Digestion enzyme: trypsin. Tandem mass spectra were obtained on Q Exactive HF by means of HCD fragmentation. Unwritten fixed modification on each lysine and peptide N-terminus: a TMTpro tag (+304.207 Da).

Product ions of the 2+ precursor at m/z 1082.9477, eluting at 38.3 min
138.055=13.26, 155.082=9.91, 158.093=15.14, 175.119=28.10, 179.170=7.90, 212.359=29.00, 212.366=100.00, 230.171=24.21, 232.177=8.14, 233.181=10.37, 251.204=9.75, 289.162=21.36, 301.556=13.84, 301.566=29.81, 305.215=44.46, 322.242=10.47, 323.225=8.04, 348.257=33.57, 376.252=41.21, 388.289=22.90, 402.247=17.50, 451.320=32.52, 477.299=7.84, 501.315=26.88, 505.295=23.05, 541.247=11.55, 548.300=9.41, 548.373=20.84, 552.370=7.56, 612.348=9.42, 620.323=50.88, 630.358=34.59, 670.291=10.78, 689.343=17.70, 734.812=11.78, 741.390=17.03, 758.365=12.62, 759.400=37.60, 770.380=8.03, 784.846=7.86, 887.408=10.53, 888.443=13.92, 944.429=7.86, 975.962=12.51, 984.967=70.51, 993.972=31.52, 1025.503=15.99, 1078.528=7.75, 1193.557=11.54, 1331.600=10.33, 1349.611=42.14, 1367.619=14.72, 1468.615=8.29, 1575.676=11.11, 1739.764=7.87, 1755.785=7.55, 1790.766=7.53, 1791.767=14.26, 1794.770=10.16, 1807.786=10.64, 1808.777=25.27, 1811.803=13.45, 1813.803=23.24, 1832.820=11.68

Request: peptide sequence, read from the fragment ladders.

The neutral mass calculated from the precursor m/z 1082.9477 and charge 2+ is 2163.881 Da.

y series, C-terminal end first, starting from the mass of water plus a proton (19.018):
y1 175.119: +156.101 = R
y(n) 289.162: +114.043 = a gap consistent with N, or G + G
y(n) 402.247: +113.085 = L/I
y(n) 501.315: +99.068 = V
y(n) 630.358: +129.043 = E
y(n) 759.400: +129.042 = E
y(n) 888.443: +129.043 = E
y(n) 1025.503: +137.060 = H
From the end of the y ladder to the whole peptide (MH+): 1139.39 = a stretch of undetermined residues

b ions in order from the N-terminus, measured from a proton (1.007):
b1 376.252: +375.245 = A with the terminal +304.21
b2 505.295: +129.043 = E
b3 620.323: +115.028 = D

b 620.323 plus y 1025.503 differs from the neutral mass plus two protons by 520.07 = a stretch of undetermined residues

What the steps support is AED[520.07 Da]HEEEVL[114.043 Da]R; they leave the rest open. Mass does not tell L from I, so L stands for either.

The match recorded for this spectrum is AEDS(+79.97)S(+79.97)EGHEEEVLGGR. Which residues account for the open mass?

S(+79.97)S(+79.97)EG accounts for the 520.07 gap (calc. 520.061).
GG accounts for the 114.043 gap (calc. 114.043).
The peptide's calculated mass is 2163.868 Da.

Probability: 0.99
Peaks accounted for: 175.119 y1 | 289.162 y3 | 402.247 y4 | 501.315 y5 | 630.358 y6 | 759.400 y7 | 888.443 y8 | 1025.503 y9 | 376.252 b1 | 505.295 b2 | 620.323 b3 | 158.093 y1-17 | 612.348 y6-18 | 741.390 y7-18 | 1193.557 y11-18 | 689.343 b4-98 | 348.257 a1 | 477.299 a2 | 305.215 intact tag